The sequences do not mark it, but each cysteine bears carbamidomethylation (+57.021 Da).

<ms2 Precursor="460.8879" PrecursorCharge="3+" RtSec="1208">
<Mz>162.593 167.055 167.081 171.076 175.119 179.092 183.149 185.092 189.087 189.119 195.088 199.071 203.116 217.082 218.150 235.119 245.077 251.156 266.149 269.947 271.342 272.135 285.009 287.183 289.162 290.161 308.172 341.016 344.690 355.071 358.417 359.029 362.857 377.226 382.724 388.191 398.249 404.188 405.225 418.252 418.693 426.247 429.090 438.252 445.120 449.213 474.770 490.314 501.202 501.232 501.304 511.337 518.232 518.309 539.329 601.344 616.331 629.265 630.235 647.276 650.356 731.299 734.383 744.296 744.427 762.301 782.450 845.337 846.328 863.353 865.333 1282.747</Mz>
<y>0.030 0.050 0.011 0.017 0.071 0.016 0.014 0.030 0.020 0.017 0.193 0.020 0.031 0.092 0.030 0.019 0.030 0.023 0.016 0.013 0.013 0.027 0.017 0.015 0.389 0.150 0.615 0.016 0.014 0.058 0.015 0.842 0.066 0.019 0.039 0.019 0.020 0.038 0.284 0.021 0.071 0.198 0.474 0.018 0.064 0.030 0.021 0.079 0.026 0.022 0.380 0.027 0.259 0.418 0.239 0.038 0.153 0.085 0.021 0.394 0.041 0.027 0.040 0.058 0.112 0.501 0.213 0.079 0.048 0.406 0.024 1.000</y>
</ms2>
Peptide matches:
- HGIPITDENDNR	0.99
Molecular formula: C56H89N19O22; Precursor error: -0.8 ppm; Intensity explained: 49%; Bonds covered: 10 of 11; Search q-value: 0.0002; From protein: Sidoreflexin (sfxn1, A0A6P6LAL8); Residues: 203-214; Neutral mass: 1379.642 Da
Labelled peaks: 175.119 y1, 189.087 int TD-28, 195.088 b2, 199.071 int TD-18, 203.116 b4^2, 217.082 int TD, 245.077 int DE, 272.135 y2-17, 289.162 y2, 290.161 b3-18, 308.172 b3, 404.188 y3, 405.225 b4, 490.314 a5, 501.202 y4-17, 518.232 y4, 518.309 b5, 601.344 b6-18, 629.265 y5-18, 647.276 y5, 734.383 b7, 744.296 y6-18, 762.301 y6, 845.337 y7-18, 846.328 y7-17, 863.353 y7

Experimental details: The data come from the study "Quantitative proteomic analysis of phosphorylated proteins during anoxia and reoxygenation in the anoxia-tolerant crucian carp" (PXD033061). The biological material was derived from Carassius carassius. Sample conditions: material: brain; extract: phosphopeptides (TiO2 enrichment). The digesting enzyme was trypsin. Instrument used: Q Exactive.